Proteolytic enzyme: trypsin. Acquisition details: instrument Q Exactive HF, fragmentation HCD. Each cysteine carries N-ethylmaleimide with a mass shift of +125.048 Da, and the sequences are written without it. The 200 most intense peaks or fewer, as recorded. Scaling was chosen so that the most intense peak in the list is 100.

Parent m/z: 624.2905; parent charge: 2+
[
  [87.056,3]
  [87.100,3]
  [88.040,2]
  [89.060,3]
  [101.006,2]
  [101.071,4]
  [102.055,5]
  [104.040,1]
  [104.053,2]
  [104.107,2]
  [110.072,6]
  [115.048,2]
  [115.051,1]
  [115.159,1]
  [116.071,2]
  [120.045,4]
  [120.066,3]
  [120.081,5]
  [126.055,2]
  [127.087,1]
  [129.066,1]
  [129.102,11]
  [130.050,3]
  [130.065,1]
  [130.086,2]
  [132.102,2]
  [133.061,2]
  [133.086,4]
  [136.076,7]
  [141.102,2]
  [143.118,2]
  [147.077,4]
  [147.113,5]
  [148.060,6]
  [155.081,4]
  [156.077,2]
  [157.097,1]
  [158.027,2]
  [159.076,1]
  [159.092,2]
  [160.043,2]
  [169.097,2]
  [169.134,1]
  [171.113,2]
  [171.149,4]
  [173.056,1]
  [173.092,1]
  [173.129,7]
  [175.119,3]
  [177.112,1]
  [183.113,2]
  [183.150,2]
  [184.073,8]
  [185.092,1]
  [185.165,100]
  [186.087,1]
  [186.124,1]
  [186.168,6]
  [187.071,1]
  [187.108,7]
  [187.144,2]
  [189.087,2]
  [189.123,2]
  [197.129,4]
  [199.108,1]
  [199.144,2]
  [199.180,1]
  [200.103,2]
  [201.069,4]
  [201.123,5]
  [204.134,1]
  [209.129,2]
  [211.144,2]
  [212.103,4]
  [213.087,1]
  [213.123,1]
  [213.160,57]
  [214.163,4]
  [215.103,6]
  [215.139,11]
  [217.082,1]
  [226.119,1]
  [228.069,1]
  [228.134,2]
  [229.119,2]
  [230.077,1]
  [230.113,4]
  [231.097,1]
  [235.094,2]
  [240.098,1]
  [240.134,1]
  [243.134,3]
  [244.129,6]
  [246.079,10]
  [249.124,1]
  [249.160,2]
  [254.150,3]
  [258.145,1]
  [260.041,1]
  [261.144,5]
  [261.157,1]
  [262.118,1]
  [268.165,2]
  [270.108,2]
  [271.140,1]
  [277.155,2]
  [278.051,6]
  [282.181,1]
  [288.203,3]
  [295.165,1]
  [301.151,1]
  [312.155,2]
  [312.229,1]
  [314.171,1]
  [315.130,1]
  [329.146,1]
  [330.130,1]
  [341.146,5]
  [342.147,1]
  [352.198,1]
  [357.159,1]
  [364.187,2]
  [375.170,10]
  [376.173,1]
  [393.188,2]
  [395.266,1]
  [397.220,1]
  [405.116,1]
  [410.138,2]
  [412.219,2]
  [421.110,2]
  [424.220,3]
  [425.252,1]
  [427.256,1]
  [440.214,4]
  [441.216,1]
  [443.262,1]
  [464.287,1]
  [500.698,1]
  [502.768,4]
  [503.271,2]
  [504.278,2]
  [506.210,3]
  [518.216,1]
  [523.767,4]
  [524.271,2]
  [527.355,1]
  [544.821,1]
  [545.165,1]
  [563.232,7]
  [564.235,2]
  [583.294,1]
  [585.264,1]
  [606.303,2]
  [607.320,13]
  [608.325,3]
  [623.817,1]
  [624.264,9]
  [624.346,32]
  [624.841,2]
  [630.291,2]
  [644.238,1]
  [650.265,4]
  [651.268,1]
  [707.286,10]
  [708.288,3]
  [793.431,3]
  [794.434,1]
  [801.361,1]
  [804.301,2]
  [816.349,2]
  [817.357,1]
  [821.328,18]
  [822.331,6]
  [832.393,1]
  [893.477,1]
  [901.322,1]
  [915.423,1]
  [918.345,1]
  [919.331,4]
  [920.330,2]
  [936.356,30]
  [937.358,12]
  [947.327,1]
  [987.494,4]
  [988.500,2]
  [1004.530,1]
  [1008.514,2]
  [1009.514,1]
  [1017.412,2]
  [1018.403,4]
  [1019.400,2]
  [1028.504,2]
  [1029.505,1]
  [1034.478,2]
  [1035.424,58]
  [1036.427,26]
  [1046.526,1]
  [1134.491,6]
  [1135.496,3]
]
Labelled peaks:
147.113	y1
375.170	y2
506.210	y3
563.232	y4
650.265	y5
707.286	y6
821.328	y7
936.356	y8
1035.424	y9
518.216	y9++
1134.491	y10
213.160	b2
312.229	b3
427.256	b4
129.102	y1-H2O
130.086	y1-NH3
357.159	y2-H2O
804.301	y7-NH3
918.345	y8-H2O
919.331	y8-NH3
1017.412	y9-H2O
1018.403	y9-NH3
185.165	a2
171.149	internal VV-CO
187.108	internal VD-CO
199.144	internal VV
215.103	internal VD
230.077	internal DN
314.171	internal VVD
329.146	internal VDN
87.056	imm. N
88.040	imm. D
104.053	imm. M
186.168	a2 isotope
214.163	b2 isotope
376.173	y2 isotope
564.235	y4 isotope
651.268	y5 isotope
708.288	y6 isotope
822.331	y7 isotope
920.330	y8-NH3 isotope
937.358	y8 isotope
1019.400	y9-NH3 isotope
1036.427	y9 isotope
1135.496	y10 isotope
Ranking:
- LVVDNGSGMCK, 0.99
Calculated mass: 1246.5686 Da
Mass error: -1.7 ppm
Share of listed intensity explained: 53%
Bond coverage: 10 of 10
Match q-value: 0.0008
Precursor neutral mass: 1246.566 Da
Specificity: one end was not made by the enzyme
Order taken from the database: none